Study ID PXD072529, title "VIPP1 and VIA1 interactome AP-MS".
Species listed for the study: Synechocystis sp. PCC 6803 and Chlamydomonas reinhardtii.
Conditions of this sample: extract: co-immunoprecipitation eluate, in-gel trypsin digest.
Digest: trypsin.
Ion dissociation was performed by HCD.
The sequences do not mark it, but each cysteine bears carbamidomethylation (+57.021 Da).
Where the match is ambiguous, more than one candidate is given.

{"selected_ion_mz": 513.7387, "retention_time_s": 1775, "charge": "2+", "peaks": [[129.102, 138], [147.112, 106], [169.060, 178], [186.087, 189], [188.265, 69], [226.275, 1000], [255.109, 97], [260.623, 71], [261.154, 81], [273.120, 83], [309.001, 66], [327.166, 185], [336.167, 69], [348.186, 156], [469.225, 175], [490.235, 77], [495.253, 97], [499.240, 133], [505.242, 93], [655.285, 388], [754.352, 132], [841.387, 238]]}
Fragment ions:
y1+ +K	147.11
y2+ +N	261.15
y3+ +S	348.19
y4+ +F	495.25
y5+ +C	655.29
y6+ +V	754.35
y7+ +S	841.39
b2+ +AN	186.09
b3+ +S	273.12
y1-H2O+	129.10
b2-NH3+	169.06
b3-H2O+	255.11
Peptide candidates:
1. ANSVCFSNK (confidence 99%)
Elemental formula: C42H67N13O15S
Calculated monoisotopic mass: 1025.4600 Da
Share of listed intensity explained: 49%
Bonds covered: 7 of 8
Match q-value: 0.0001
Protein match: Large ribosomal subunit protein bL28c (CHLRE_06g265800v5, A8HWS8)
Observed mass: 1025.463 Da